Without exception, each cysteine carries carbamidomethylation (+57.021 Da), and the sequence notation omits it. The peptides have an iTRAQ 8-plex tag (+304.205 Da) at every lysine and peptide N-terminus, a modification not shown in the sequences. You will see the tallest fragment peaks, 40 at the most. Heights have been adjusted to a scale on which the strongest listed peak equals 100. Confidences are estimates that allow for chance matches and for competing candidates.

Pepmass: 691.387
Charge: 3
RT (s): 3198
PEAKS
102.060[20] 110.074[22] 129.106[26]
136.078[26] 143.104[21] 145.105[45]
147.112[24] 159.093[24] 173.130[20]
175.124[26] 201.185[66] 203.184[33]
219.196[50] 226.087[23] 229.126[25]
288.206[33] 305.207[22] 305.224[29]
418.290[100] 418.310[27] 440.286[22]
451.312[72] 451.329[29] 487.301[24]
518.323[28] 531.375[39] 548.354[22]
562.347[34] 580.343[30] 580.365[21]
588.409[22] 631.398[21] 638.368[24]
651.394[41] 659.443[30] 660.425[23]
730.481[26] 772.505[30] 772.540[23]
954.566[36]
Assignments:
y1 451.31
y2 580.37
y3 651.39
b1 418.29
b2 531.38
b3 659.44
b4 772.51
y2-H2O 562.35
Call: LIQLM(ox)EEIMAEK 0.65; alternatively LIQLMEEIM(ox)AEK 0.35
Positional isomers that this scan does not fully resolve.
Taxon: Felis catus
Precursor neutral mass: 2071.139 Da

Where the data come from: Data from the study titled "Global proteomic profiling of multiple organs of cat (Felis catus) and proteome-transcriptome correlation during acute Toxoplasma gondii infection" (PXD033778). The sample analysed here came from Felis catus. Sample conditions: time: 7 days post-infection. Cleavage enzyme: trypsin. What were the spectra measured on? TripleTOF 5600.